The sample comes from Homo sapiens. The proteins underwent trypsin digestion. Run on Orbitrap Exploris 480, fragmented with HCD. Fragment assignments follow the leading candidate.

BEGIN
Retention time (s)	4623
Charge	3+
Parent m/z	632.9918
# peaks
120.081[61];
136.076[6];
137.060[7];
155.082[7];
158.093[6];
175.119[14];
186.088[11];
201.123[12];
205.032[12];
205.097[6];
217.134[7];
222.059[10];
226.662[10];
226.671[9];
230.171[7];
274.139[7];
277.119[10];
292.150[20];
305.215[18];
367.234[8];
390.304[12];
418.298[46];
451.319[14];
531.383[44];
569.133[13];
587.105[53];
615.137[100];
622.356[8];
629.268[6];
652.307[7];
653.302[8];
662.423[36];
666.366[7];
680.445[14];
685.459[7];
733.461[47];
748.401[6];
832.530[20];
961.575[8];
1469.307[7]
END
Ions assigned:
- 418.298: b1
- 531.383: b2
- 662.423: b3
- 733.461: b4
- 832.530: b5
- 961.575: b6
- 390.304: a1
- 120.081: imm. F
- 305.215: cleaved tag
Proposed sequence: (tmtpro)-LLMAVENAQGFEGVD
Probability: 0.90
Chemical formula: C77[13C]7H134N18[15N]2O27S
Monoisotopic mass: 1895.9624 Da
Precursor mass error: -4.6 ppm
Explained intensity: 41%
Bonds covered: 6 of 14
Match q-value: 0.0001
Protein match: E3 ubiquitin-protein ligase NEDD4-like (NEDD4L, Q96PU5)
Organism: Homo sapiens
Measured neutral mass: 1895.954 Da